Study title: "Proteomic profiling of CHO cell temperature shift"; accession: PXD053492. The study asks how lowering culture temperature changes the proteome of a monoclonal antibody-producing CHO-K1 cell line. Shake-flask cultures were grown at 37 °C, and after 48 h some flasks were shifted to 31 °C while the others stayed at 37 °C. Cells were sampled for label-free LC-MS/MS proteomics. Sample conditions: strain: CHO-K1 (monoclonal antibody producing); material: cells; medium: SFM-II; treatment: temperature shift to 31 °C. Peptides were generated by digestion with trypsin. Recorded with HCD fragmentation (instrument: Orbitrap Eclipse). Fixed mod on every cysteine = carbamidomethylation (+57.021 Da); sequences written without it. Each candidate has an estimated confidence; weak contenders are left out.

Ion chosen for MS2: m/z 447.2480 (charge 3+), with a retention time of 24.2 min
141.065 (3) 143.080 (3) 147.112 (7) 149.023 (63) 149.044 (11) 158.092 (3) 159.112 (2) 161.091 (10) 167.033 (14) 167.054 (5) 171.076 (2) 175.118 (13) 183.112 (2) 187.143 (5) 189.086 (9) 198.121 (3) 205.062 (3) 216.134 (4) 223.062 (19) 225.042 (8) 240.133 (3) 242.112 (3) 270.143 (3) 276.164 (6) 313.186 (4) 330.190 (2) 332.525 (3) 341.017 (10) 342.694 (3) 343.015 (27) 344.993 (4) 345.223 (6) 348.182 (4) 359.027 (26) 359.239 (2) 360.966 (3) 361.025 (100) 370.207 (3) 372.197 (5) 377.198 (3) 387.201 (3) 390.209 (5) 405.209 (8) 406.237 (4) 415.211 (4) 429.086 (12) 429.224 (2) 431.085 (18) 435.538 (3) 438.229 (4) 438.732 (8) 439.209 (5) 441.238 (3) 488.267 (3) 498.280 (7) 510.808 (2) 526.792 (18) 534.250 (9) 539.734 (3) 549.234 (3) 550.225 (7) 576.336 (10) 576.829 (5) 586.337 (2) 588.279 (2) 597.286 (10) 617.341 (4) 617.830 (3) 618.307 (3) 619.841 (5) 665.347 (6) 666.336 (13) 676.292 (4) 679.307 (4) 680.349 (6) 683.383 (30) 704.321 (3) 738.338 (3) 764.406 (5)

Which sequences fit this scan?
TSVGPSKPVSQPR (very high, 99%)

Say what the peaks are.
y6 at 683.38, y10(2+) at 526.79, y1 at 175.12, a2 at 161.09, y11(2+) at 576.34, b2 at 189.09, y9(2+) at 498.28, y12(2+) at 619.84, y7(2+) at 406.24, b3-H2O at 270.14, p-H2O(3+) at 441.24, y1-NH3 at 158.09, y5 at 586.34, b2-H2O at 171.08

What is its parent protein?
Spindlin-1 (Spin1, G3IF87), residues 38 to 50 (shared; other genes: 1).

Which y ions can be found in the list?
y1, y5, y6, y7, y9, y10, y11 and y12.

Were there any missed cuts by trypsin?
The peptide contains none.

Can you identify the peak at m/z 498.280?
Peak m/z 498.280 -> y9(2+): the last 9 residues (PSKPVSQPR), charge 2+.